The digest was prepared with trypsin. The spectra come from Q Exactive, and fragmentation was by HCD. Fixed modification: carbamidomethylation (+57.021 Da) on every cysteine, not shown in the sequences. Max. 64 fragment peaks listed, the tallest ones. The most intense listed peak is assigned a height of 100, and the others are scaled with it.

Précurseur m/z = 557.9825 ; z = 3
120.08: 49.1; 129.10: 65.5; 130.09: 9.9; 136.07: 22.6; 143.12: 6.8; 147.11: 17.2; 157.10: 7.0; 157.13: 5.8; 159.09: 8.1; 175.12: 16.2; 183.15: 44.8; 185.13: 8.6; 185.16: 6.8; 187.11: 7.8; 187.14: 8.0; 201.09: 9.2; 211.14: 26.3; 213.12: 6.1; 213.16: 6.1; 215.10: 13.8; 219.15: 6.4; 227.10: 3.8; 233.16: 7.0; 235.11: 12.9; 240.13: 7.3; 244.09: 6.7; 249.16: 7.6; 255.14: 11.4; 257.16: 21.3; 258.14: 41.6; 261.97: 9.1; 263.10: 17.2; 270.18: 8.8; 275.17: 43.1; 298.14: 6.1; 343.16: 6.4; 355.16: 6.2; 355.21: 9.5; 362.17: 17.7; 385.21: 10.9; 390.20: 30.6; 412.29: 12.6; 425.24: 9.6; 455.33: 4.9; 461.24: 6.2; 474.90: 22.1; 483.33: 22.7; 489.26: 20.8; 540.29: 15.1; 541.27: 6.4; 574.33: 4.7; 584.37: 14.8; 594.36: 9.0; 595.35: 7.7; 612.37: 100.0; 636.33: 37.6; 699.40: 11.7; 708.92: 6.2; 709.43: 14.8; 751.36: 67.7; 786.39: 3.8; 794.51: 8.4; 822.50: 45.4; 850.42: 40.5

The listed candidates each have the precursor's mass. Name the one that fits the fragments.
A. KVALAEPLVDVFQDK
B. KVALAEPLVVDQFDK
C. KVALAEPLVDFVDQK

Which one? C, KVALAEPLVDFVDQK.

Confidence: 0.99
Fragment ions:
612.37,b_6
751.36,y_6
129.10,y_1-H2O
120.08,Imm-F
822.50,b_8
275.17,y_2
258.14,y_2-NH3
850.42,y_7
636.33,y_5
390.20,y_3
211.14,b_2-NH3
483.33,b_5
257.16,y_2-H2O
489.26,y_4
362.17,internal VDF
147.11,y_1
263.10,internal DF
584.37,a_6
709.43,b_7
215.10,internal VD
235.11,internal DF-CO
412.29,b_4
385.21,internal ALAE
130.09,y_1-NH3
425.24,internal PLVD
355.21,b_7++
201.09,internal AE
594.36,b_6-H2O
185.13,internal AL
794.51,a_8
187.11,internal VD-CO
595.35,b_6-NH3
233.16,b_5-H2O++
185.16,internal LV-CO
244.09,internal DQ
343.16,internal VDQ
461.24,internal VDFV
213.16,internal LV
298.14,internal AEP
157.13,internal AL-CO
227.10,internal EP